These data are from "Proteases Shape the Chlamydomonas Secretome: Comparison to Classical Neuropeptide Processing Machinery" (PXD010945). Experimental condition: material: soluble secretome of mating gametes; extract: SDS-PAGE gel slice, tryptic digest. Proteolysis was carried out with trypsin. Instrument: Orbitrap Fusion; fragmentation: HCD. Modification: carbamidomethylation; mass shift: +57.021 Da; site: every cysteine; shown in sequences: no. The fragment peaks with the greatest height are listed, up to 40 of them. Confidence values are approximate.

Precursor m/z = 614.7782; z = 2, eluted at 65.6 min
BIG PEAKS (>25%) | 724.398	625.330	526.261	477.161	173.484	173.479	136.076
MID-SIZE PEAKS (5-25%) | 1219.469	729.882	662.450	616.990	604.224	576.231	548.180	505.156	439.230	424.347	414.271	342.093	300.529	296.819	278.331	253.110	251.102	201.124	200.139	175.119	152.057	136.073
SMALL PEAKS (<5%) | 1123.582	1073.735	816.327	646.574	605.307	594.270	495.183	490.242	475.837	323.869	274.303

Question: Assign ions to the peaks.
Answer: 136.076 = imm Y | 175.119 = y1 | 342.093 = b3 | 439.230 = y3 | 477.161 = a4 | 505.156 = b4 | 526.261 = y4 | 576.231 = a5 | 604.224 = b5 | 625.330 = y5 | 724.398 = y6

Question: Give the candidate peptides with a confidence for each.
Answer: [Gln->pyro-Glu]-QDDYVVSTYR
Match confidence: 0.99

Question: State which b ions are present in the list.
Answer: b3, b4 and b5.